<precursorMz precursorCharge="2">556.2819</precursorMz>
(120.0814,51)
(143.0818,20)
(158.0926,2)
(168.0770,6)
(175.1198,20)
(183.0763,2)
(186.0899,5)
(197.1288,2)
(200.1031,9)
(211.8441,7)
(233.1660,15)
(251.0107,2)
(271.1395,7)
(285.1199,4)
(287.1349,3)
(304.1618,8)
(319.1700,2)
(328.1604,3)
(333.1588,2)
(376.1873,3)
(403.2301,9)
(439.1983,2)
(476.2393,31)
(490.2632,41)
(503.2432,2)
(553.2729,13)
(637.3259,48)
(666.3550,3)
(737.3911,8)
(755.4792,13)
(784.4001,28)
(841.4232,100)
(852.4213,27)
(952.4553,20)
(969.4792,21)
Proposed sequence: AAQGFFSVER
Match probability: 0.99
Mods: none
Formula: C50H74N14O15
Calculated mass: 1110.5458 Da
Cleavages seen: 8 of 9
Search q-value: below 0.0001
Protein: Chaperone protein DnaJ (dnaJ, Q57AD6)
Location: 176-185
Protein's organism: Brucella abortus
Residues whose order the peaks leave open: none
Assigned peaks:
imm F: 120.0814
b2: 143.0818
y1-NH3: 158.0926
y1: 175.1198
internal AQ: 200.1031
b3: 271.1395
y2-NH3: 287.1349
y2: 304.1618
y5²⁺: 319.1700
b4: 328.1604
internal QGF: 333.1588
y3: 403.2301
internal GFFS: 439.1983
y8-H2O²⁺: 476.2393
y4: 490.2632
y5: 637.3259
y6: 784.4001
y7: 841.4232
y8-NH3: 952.4553
y8: 969.4792

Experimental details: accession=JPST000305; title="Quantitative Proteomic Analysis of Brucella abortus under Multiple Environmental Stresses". The sample analysed here came from Brucella abortus. The sample: strain: 104-M; material: cells. Proteins were subjected to digestion with trypsin. Spectra were acquired on Q Exactive.